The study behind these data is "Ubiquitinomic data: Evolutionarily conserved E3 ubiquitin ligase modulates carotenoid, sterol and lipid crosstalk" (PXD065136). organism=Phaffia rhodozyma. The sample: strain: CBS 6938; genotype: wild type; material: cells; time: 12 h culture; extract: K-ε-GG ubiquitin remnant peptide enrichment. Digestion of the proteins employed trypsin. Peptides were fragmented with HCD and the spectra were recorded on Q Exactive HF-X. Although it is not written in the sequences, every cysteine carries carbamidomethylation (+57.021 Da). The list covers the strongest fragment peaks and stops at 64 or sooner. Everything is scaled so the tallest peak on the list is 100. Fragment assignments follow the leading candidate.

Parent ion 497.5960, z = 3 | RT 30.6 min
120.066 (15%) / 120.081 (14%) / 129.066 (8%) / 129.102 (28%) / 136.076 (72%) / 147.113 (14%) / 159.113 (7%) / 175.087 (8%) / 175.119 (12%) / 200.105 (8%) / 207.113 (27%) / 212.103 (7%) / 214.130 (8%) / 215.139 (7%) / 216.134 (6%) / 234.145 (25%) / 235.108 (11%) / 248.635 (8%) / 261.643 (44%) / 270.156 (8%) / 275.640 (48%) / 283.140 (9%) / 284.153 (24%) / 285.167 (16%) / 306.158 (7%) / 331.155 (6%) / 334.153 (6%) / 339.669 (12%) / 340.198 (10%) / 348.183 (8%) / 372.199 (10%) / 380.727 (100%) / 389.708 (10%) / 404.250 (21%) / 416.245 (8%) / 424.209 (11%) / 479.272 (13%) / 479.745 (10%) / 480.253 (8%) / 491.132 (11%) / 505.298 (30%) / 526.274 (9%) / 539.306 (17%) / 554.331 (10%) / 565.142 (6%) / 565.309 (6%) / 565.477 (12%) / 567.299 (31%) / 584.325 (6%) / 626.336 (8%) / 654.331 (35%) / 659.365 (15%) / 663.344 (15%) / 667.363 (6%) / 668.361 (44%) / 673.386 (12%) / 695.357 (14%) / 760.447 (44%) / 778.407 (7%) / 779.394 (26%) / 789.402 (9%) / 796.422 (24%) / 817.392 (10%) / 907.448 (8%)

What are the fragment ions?
129.10	y1-H2O
136.08	immonium Y
147.11	y1
200.11	int(AQ)
212.10	int(PN)
214.13	b2
216.13	y2-H2O
234.15	y2
248.64	b5++
275.64	b6-NH3++
283.14	int(APN)
284.15	b6++
285.17	b3
339.67	b7-NH3++
348.18	b7++
389.71	y7-H2O++
404.25	y4
505.30	y5
539.31	a6
567.30	b6
667.36	a7
668.36	y6
695.36	b7
778.41	y7-H2O
779.39	y7-NH3
796.42	y7
907.45	y8-NH3

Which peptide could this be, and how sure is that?
GRAPNAQQYTGLSK
Assignment confidence: firm, 99%

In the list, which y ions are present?
y1, y2, y4, y5, y6 and y7.